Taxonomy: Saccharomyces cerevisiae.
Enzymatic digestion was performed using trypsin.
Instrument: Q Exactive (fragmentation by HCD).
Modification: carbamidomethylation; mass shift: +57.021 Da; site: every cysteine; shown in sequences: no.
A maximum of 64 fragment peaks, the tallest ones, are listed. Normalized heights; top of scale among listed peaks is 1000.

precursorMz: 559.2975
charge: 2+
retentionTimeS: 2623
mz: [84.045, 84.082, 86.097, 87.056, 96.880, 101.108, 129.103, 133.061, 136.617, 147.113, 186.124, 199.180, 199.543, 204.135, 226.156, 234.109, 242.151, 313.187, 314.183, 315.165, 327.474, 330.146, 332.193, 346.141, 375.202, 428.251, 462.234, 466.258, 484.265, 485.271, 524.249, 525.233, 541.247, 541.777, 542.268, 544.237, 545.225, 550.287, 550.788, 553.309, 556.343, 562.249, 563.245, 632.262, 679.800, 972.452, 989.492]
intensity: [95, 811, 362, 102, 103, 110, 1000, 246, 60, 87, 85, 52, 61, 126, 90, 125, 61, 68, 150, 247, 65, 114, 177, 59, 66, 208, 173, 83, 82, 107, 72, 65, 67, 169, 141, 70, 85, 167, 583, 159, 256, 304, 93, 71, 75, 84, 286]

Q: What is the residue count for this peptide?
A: Peptide length = 11 residues.

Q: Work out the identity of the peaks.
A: 133.061 (y1 +N) | 234.109 (y2 +T) | 562.249 (y6) | 989.492 (y10) | 186.124 (b2 +KG) | 315.165 (b3 +E) | 428.251 (b4 +I) | 556.343 (b5 +K) | 544.237 (y6-H2O) | 545.225 (y6-NH3) | 484.265 (b10-H2O++) | 101.108 (a1) | 550.287 (parent-H2O++) | 550.788 (parent-NH3++) | 226.156 (int(KP)) | 313.187 (int(KPS)) | 84.045 (immonium E-H2O) | 84.082 (immonium K-NH3) | 86.097 (immonium L/I) | 87.056 (immonium N)

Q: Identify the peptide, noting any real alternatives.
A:
1) KGEIKPSSGTN, 0.99

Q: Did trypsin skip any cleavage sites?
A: The chain stayed uncut after K1, which makes 1.

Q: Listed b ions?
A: b2, b3, b4 and b5.

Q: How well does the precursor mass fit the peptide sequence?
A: The theoretical value, m/z 559.2960, yields a relative error of +2.6 ppm.